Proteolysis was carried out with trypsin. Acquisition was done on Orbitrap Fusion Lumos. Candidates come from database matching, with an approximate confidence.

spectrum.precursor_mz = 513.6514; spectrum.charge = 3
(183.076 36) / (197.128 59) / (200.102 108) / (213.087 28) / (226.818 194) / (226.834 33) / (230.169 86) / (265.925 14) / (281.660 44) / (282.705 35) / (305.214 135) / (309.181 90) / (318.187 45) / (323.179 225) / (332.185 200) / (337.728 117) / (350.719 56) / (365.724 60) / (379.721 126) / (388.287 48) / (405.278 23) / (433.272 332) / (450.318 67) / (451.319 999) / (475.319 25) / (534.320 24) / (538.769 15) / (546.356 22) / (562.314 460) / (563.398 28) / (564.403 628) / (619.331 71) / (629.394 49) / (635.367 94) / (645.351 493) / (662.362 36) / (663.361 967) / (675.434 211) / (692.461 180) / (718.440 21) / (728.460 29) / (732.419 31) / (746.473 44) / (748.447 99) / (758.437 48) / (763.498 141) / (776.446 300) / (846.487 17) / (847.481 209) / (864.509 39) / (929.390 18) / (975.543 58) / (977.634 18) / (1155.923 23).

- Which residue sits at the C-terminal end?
  Residue: lysine (K).

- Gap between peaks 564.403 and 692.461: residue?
  The peaks are 128.058 apart, matching glutamine (Q) with residue mass 128.059.

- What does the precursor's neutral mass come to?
  1537.932 Da [(m/z − 1.00728) × 3].

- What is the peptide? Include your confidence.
  1. (+304.21)-QETIAQLK(+304.21) (0.99)

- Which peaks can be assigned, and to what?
  200.102 is AQ internal, 282.705 is y(2)^2, 305.214 is tag ion, 405.278 is a(1), 433.272 is b(1), 451.319 is y(1), 534.320 is a(2), 562.314 is b(2), 564.403 is y(2), 635.367 is a(3), 645.351 is b(3)-H2O, 663.361 is b(3), 675.434 is y(3)-NH3, 692.461 is y(3), 746.473 is y(4)-NH3, 748.447 is a(4), 758.437 is b(4)-H2O, 763.498 is y(4), 776.446 is b(4), 847.481 is b(5), 975.543 is b(6), 977.634 is y(6)

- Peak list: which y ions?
  y1, y2, y3, y4 and y6.

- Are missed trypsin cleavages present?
  No.

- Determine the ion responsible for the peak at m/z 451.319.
  The signal at m/z 451.319 corresponds to y(1), namely the last residue (K), charge 1+.